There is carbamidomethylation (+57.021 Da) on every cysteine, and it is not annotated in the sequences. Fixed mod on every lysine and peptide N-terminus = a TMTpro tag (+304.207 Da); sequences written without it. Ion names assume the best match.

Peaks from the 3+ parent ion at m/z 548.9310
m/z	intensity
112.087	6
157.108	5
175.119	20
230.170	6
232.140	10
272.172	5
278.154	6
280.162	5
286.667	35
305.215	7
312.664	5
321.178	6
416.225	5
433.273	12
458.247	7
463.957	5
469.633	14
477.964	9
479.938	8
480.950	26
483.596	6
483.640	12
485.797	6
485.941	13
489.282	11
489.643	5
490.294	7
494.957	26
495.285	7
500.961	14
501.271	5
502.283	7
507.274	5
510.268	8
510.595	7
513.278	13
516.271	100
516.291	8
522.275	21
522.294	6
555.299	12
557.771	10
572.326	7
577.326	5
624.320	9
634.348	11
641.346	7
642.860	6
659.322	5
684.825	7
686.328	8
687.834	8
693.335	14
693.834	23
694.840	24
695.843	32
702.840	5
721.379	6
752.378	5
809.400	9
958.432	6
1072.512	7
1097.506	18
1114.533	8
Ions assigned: imm R-NH3 (112.087), y1-H2O+ (157.108), y1+ (175.119), y2+ (232.140), y5-NH3++ (278.154), y5++ (286.667), intact tag (305.215), y6-H3PO4++ (321.178), b1+ (433.273), y4-NH3+ (458.247), b2+ (490.294), parent-H3PO4+++ (516.271), y5-NH3+ (555.299), y12-H3PO4++ (557.771), y5+ (572.326), b3+ (577.326), b4+ (634.348), y6-H3PO4+ (641.346), b5+ (721.379), y12-H3PO4+ (1114.533)
Ranked matches:
1. QGSGSGQS[Phospho]PSRGR - 0.99
Share of listed intensity explained: 39%
Backbone bonds with an ion: 8 of 12
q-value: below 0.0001
Species: Homo sapiens
Neutral mass: 1643.771 Da

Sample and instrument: Source organism: Homo sapiens. Recorded for this sample: material: cortical organoids. Proteins were subjected to digestion with trypsin. Fragmentation was carried out by HCD, with Orbitrap Fusion Lumos as the instrument.